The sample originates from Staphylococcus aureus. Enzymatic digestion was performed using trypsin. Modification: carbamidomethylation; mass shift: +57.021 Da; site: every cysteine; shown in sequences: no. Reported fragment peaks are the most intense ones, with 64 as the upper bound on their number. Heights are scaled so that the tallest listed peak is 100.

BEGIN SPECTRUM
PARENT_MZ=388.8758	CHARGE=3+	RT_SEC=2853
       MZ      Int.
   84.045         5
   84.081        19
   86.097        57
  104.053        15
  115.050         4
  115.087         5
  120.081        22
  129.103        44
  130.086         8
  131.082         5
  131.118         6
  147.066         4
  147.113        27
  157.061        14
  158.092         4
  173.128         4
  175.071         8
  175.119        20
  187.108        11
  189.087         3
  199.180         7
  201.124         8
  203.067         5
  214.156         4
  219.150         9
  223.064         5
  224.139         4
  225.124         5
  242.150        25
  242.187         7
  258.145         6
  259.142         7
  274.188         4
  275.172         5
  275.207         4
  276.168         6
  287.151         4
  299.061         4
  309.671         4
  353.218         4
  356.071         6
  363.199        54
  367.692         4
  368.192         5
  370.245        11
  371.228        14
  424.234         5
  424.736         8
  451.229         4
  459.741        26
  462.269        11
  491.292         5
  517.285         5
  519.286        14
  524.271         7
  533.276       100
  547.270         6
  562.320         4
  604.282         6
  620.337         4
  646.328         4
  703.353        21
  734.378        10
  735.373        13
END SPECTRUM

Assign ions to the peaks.
Imm-E-H2O (84.045); Imm-F (120.081); y1-NH3 (158.092); y1 (175.119); int. VS (187.108); int. ST (189.087); a2 (219.150); y2-NH3 (259.142); y2 (276.168); y3 (363.199); y8-NH3^2+ (451.229); y8^2+ (459.741); y4 (462.269); b4 (517.285); y5 (519.286); y9-H2O^2+ (524.271); y9^2+ (533.276); b5 (646.328); b6 (703.353)

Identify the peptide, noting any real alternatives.
VFRNEGVSTR, 99%

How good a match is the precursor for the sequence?
The calculated m/z is 388.8755, so the error is +0.7 ppm.

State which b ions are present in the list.
b4, b5 and b6.